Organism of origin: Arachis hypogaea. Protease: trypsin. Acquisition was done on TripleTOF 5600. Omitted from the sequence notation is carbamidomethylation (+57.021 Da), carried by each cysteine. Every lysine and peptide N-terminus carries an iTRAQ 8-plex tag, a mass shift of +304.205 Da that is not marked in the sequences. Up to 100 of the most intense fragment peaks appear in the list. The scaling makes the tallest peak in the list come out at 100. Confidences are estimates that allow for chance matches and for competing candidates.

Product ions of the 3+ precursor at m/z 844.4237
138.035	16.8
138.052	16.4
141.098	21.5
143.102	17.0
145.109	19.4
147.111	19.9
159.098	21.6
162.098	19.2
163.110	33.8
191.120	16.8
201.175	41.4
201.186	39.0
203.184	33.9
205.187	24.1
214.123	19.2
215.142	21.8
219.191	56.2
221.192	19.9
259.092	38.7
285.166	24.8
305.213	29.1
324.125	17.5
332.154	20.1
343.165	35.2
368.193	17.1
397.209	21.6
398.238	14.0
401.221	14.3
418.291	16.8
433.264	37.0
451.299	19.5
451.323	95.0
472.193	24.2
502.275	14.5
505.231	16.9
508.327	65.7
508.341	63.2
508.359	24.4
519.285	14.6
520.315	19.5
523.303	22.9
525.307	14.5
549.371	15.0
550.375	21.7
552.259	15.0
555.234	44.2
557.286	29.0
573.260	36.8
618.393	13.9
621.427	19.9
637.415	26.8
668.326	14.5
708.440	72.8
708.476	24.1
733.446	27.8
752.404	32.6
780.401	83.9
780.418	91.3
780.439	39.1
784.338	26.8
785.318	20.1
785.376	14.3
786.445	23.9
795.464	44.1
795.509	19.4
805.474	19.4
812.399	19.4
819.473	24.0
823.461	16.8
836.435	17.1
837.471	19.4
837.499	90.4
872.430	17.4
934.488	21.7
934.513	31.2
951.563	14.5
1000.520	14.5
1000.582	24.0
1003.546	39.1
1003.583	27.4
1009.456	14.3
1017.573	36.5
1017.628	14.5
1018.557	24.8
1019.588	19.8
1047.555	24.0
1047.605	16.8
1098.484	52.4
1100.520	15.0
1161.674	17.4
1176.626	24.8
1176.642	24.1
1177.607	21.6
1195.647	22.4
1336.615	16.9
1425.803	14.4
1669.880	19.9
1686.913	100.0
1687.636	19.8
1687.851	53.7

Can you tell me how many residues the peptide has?
Peptide length = 19 residues.

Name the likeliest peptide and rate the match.
GASPYPGLECSGTIESIGK
Chance of being right: 0.99
Alternatives: none in contention

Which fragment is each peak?
y1 (451.323) | b5 (780.418) | y5 (837.499) | y4 (708.440) | y2 (508.341) | b2 (433.264) | intact tag (305.213) | b9 (1176.626) | y5-18 (819.473) | b8 (1047.555) | y9 (1195.647) | b7 (934.488) | int(PGLE) (397.209) | y3 (621.427) | a8 (1019.588) | b3 (520.315) | b10 (1336.615) | b3-18 (502.275)

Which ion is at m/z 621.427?
The peak at m/z 621.427 is the ion y3, which here means the last 3 residues (IGK), charge 1+.

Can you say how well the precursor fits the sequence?
Compared with the calculated m/z (844.4472), the error amounts to -27.9 ppm.

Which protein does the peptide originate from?
Enoyl reductase (ER) domain-containing protein (Ahy_B10g100987, A0A444WY58), residues 421 to 439; it is shared, with other genes numbering 1.

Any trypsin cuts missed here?
None.